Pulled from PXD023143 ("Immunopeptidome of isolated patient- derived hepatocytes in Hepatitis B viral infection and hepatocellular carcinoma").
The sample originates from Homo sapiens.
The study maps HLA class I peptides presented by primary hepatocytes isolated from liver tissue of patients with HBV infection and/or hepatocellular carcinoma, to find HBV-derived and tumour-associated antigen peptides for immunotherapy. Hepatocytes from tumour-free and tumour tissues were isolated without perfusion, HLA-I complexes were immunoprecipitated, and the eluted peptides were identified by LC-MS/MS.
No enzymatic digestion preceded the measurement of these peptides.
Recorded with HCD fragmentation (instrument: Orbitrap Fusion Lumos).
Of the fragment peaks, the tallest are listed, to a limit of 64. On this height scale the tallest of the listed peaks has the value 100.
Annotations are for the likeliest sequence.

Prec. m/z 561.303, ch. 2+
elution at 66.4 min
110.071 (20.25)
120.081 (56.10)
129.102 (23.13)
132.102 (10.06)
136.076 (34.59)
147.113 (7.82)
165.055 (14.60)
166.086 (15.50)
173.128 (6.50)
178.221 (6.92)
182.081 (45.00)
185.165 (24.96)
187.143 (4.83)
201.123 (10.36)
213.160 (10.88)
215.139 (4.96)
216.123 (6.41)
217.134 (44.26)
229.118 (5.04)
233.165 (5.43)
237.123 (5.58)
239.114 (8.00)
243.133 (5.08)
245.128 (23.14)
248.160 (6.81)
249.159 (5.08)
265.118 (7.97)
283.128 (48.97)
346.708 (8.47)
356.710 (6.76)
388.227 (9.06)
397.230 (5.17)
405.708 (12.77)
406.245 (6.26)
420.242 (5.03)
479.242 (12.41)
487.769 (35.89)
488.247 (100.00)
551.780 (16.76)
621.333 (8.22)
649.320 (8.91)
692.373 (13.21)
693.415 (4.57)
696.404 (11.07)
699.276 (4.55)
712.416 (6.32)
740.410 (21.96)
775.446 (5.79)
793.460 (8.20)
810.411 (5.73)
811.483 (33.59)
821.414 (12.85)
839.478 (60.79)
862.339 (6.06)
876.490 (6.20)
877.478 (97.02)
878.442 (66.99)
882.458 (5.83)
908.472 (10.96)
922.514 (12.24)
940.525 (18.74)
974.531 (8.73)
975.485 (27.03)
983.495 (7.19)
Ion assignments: 182.081 is y1 +Y, 283.128 is y2 +T, 877.478 is y7, 974.531 is y8 +P, 487.769 is y8++, 245.128 is b2 +FP, 740.410 is b6, 839.478 is b7 +V, 420.242 is b7++, 940.525 is b8 +T, 265.118 is y2-H2O, 922.514 is b8-H2O, 217.134 is a2, 712.416 is a6, 811.483 is a7, 173.128 is int VT-CO, 185.165 is int IV-CO, 201.123 is int VT, 213.160 is int IV, 215.139 is int EI-CO, 243.133 is int EI, 696.404 is int PREIVT, 120.081 is imm. F, 136.076 is imm. Y
Candidate: FPPREIVTY (prob. 0.99)
Modifications: none | Formula: C54H80N12O14 | Calculated mass: 1120.5917 Da | Explained intensity: 55% | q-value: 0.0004 | Protein: Cytoplasmic dynein 1 intermediate chain 2 (DYNC1I2, Q13409) | Residues: 148-156 | Taxon: Homo sapiens | Measured neutral mass: 1120.591 Da | Order not shown by the fragments: P3-I6
Probably co-isolated: FPGEAERVAF, charge 2, m/z 561.78; its peaks: 166.086 is y1, 237.123 is y2, 621.333 is y5, 692.373 is y6, 821.414 is y7, 878.442 is y8, 975.485 is y9